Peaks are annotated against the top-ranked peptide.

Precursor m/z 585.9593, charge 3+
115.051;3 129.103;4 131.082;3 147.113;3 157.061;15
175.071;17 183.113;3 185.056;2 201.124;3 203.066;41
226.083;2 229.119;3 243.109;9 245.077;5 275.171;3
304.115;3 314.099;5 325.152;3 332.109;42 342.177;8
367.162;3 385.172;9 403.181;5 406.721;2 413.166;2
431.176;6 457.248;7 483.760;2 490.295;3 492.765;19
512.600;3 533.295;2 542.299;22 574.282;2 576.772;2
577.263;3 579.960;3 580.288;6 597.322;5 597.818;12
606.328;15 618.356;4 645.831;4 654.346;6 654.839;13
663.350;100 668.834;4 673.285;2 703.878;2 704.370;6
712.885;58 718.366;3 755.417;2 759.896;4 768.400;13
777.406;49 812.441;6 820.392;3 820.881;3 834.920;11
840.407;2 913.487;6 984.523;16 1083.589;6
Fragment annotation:
y1 147.113
y2 275.171
y4 490.295
y5 618.356
y6 755.417
y7 812.441
y7++ 406.721
y8 913.487
y8++ 457.248
y9 984.523
y9++ 492.765
y10 1083.589
y10++ 542.299
y11++ 606.328
y12++ 663.350
y13++ 712.885
y14++ 777.406
y15++ 834.920
b2 203.066
b3 332.109
b4 431.176
b6 673.285
y1-H2O 129.103
y9-H2O++ 483.760
y10-H2O++ 533.295
y11-H2O++ 597.322
y11-NH3++ 597.818
y12-H2O++ 654.346
y12-NH3++ 654.839
y13-H2O++ 703.878
y13-NH3++ 704.370
y14-H2O++ 768.400
b2-H2O 185.056
b3-H2O 314.099
b4-H2O 413.166
a2 175.071
a3 304.115
a4 403.181
precursor-H2O+++ 579.960
precursor-NH3+++ 580.288
internal EV-CO 201.124
internal EV 229.119
internal NQ 243.109
internal DE 245.077
internal VNQ 342.177
Likeliest peptide: SDEVNQVATGHQSKQK
Probability: 0.99
Other candidates: none
Calculated monoisotopic mass: 1754.8547 Da | Mass error: +0.8 ppm | Bond coverage: 14 of 15 | Order not shown by the fragments: S13-K14

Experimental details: Sample conditions: run type: standard. The technique used to fragment the peptides was HCD. Origin: chemical peptide synthesis.